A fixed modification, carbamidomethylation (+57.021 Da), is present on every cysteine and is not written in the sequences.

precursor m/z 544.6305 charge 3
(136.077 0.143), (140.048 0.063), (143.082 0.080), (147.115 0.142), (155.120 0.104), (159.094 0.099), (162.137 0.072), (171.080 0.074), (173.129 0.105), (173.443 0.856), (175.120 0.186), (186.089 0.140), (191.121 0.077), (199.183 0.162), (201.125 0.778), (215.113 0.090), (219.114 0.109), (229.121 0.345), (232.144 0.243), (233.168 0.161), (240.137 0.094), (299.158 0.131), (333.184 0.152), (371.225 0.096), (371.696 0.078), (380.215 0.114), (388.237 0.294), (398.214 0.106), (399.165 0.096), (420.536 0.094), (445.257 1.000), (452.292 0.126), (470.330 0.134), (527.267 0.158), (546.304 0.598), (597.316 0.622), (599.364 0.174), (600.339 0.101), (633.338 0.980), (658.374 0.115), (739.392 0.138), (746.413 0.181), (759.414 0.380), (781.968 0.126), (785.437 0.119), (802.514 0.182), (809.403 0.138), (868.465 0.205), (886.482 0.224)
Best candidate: DIIKEWTLSTGGVGR - confident
Calculated mass: 1630.8679 Da; Error: +1.1 ppm; Explained intensity: 50%; Bonds covered: 9 of 14; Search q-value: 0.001; From protein: ROK family protein (xylR, D5RDU4); Residues: 96-110; Measured neutral mass: 1630.870 Da; Order not fixed by the main ion series: D1-I2, I3-W6, G12-V13
Fragment annotation:
- y1, 175.120
- y2, 232.144
- y4, 388.237
- y5, 445.257
- y6, 546.304
- y7, 633.338
- y8, 746.413
- b2, 229.121
- b6, 785.437
- b7, 886.482
- y2-NH3, 215.113
- b4-H2O, 452.292
- b7-H2O, 868.465
- a2, 201.125
- imm. W, 159.094

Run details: Organism(s): Fusobacterium nucleatum subsp. nucleatum ATCC 23726. Conditions of this sample: strain: ATCC 23726. Proteolytic enzyme: trypsin. Spectra from Orbitrap Fusion, fragmentation method HCD.